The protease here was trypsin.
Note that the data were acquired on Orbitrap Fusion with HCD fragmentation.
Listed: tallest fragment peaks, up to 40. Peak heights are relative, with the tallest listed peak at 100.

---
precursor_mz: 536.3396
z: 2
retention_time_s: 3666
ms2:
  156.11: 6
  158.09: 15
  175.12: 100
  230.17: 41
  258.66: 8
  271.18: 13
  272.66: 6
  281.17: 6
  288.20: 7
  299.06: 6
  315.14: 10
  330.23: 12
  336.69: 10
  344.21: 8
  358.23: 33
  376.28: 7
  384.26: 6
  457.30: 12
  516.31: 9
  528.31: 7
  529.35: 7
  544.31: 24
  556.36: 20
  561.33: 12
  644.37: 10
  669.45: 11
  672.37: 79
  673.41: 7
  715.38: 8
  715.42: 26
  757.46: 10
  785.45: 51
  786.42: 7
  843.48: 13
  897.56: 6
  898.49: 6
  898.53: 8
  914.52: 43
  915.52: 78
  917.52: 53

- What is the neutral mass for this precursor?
  1070.665 Da, found by subtracting 1.00728 from the m/z and multiplying the difference by 2.

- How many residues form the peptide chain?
  Number of residues: 7.

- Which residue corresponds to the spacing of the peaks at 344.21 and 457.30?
  Taking the difference yields 113.09, in agreement with leucine or isoleucine (L/I), residue mass 113.08.

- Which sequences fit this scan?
  [TMT6plex]-NLVILDR
Posterior probability: 85%
Close rivals: [TMT6plex]-NLVVELR (confidence 10%)
Different peptides fit this precursor.

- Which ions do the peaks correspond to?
    158.09 y1-NH3+
  175.12 y1+
  230.17 cleaved tag
  258.66 y4++
  344.21 b1+
  457.30 b2+
  516.31 y4+
  556.36 b3+
  669.45 b4+
  897.56 b6+

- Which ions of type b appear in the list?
  b1, b2, b3, b4 and b6.

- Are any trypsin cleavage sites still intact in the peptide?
  Zero.